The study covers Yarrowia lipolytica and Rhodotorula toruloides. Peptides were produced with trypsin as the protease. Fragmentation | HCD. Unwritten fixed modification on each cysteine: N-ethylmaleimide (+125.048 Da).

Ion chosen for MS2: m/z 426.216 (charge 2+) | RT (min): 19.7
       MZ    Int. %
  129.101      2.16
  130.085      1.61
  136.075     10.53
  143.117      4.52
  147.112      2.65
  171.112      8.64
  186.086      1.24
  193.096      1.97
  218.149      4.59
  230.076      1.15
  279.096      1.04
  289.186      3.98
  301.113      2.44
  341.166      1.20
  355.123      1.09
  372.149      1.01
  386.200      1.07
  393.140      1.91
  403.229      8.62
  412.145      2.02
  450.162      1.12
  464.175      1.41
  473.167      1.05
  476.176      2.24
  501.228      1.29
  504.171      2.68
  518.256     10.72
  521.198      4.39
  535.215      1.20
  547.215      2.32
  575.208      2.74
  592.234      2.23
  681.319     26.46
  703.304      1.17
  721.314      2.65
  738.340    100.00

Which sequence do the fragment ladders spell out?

The precursor appears at m/z 426.216 with charge 2+; its neutral mass is 850.417 Da.

y-ion ladder, read starting at the C-terminus, from H2O plus a proton (19.018):
y1 147.112: +128.094 = K
y2 218.149: +71.037 = A
y3 289.186: +71.037 = A
y4 403.229: +114.043 = N
y5 518.256: +115.027 = D
y6 681.319: +163.063 = Y
y7 738.340: +57.021 = G
From the last y ion to the whole peptide (MH+): 113.08 = L/I

The matched sequence, IGYDNAAK, has a theoretical mass of 850.418 Da. Note that the steps do not separate L from I.

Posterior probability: 0.99
Ions assigned:
- y1-H2O, 129.101
- y1-NH3, 130.085
- immonium Y, 136.075
- a2, 143.117
- y1, 147.112
- b2, 171.112
- int(NA), 186.086
- y2, 218.149
- int(DN), 230.076
- int(YD), 279.096
- y3, 289.186
- int(DNA), 301.113
- y6^2, 341.166
- int(DNAA), 372.149
- y4-NH3, 386.200
- int(YDN), 393.140
- y4, 403.229
- int(GYDN), 450.162
- int(YDNA), 464.175
- y5-NH3, 501.228
- y5, 518.256
- y6, 681.319
- y7-NH3, 721.314
- y7, 738.340